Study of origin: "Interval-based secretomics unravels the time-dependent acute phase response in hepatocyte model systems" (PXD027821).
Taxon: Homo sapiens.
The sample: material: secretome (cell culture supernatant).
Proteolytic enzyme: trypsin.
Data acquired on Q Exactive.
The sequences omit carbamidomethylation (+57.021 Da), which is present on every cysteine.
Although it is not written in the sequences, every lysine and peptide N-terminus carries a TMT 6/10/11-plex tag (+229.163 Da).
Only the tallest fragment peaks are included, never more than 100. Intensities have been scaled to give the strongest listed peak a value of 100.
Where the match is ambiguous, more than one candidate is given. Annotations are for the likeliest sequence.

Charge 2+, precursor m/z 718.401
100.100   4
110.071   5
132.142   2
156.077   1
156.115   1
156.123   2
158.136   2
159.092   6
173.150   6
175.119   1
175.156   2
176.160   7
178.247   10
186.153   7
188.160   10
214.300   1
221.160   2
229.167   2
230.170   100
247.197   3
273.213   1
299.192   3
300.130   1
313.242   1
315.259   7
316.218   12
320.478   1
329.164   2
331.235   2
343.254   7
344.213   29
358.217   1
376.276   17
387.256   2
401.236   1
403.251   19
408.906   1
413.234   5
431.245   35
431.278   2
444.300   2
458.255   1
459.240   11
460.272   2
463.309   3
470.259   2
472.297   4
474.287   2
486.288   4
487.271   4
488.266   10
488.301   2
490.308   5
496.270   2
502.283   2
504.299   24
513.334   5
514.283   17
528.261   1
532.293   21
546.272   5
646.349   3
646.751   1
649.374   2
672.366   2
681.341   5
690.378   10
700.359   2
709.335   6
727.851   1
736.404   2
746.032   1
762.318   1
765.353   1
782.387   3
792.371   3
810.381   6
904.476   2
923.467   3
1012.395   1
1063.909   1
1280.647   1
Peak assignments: y1 +K 376.276 | y2 +H 513.334 | b1 +N 344.213 | b2 +D 459.240 | b3 +S 546.272 | b4 +Y 709.335 | b5 +T 810.381 | b6 +L 923.467 | b3-H2O 528.261 | b5-H2O 792.371 | a1 316.218 | a2 431.245 | a4 681.341 | a5 782.387 | imm(H) 110.071 | tag ion 230.170
Interpretation: NDSYTLHK
ID confidence: 99%
Modified residues: only the fixed ones | Chemical formula: C58[13C]8H104N14[15N]2O19 | Backbone bonds with an ion: 7 of 7 | Source protein: 26S proteasome regulatory subunit 8 (PSMC5, P62195) | Organism: Homo sapiens | Residues the ladder does not order: none